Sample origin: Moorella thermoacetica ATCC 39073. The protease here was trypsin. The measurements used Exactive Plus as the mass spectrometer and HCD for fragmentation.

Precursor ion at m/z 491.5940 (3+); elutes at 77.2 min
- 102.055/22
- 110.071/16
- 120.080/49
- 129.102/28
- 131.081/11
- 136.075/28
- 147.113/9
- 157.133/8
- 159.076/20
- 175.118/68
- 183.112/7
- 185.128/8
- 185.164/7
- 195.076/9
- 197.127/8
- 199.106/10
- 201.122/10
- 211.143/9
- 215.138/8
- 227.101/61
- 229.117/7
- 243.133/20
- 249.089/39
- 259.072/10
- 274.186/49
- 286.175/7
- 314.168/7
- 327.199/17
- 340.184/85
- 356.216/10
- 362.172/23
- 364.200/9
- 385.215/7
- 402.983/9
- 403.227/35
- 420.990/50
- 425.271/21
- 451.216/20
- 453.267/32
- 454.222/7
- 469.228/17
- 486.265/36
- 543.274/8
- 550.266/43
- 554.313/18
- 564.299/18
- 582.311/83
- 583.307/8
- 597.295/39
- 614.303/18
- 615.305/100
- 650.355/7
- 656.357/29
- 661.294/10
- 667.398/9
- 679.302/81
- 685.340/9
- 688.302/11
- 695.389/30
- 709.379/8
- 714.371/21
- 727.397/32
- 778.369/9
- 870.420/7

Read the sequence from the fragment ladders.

Charge 3+ and m/z 491.5940 put the neutral mass of the precursor at 1471.760 Da.

y series | from C-terminus | start H2O + H+ (19.018):
y1 175.118: +156.100 = R
y2 274.186: +99.068 = V
y3 403.227: +129.041 = E
y4 550.266: +147.039 = M(+15.99)
y5 679.302: +129.036 = E
y6 778.369: +99.067 = V
Gap from the last y ion to MH+: 694.40 = a gap (residues unknown)

From the N-terminus, the b series, with one proton (1.007) as its origin:
b2 227.101: +226.094 = a mass that would fit E + P
b3 340.184: +113.083 = L/I
b4 453.267: +113.083 = L/I
b5 582.311: +129.044 = E
b6 695.389: +113.078 = L/I

Sequence with mass gaps: [gap 226.094]LLELVEM[Oxidation]EVR. I and L are not distinguished.

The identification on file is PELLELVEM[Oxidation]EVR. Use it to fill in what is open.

226.094 Da is PE, whose residues add up to 226.095.
Whole peptide: calculated 1471.759 Da, measured 1471.760.

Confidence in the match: 99%
Annotation:
- y5-CH4SO, 615.305
- b3, 340.184
- b5, 582.311
- y5, 679.302
- y1, 175.118
- b2, 227.101
- y2, 274.186
- y4, 550.266
- y4-CH4SO, 486.265
- y3, 403.227
- b4, 453.267
- b6, 695.389
- imm. E, 102.055
- a4, 425.271
- y6-CH4SO, 714.371
- int(EL), 243.133
- a5, 554.313
- b5-H2O, 564.299
- y5-H2O, 661.294
- int(ELL), 356.216
- a2, 199.106
- int(VE-CO), 201.122
- a6, 667.398
- y6, 778.369
- int(EL-CO), 215.138
- y3-H2O, 385.215
- int(VE), 229.117